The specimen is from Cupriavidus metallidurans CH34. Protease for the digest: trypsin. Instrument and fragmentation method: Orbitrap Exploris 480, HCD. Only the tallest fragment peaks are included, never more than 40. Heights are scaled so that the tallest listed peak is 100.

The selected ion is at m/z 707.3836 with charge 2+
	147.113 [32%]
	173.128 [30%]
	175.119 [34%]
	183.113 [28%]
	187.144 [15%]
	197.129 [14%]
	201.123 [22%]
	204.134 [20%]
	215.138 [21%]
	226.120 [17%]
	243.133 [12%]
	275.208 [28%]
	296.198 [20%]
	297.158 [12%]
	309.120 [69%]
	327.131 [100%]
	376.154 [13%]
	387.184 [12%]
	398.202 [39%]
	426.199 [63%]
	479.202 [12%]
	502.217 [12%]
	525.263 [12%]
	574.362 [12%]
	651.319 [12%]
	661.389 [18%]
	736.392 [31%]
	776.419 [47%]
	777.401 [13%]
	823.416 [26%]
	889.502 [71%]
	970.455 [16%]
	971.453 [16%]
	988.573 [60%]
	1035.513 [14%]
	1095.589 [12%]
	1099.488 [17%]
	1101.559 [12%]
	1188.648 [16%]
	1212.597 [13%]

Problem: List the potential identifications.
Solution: [Gln->pyro-Glu]-QSQVVIDSIADKK
Reliability: firm
Other contenders: none in contention

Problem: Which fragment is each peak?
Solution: 147.113 [y1], 173.128 [internal SI-CO], 183.113 [internal SI-H2O], 201.123 [internal SI], 275.208 [y2], 309.120 [b3-H2O], 327.131 [b3], 398.202 [a4], 426.199 [b4], 525.263 [b5], 574.362 [y5], 661.389 [y6], 776.419 [y7], 889.502 [y8], 988.573 [y9]

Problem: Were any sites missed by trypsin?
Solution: missed=1; after K12.

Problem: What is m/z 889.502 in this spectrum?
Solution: It is y8 at m/z 889.502: the last 8 residues (IDSIADKK), charge 1+.

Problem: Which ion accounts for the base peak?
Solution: The peak at m/z 327.131 comes from b3, that is, the first 3 residues (QSQ), charge 1+.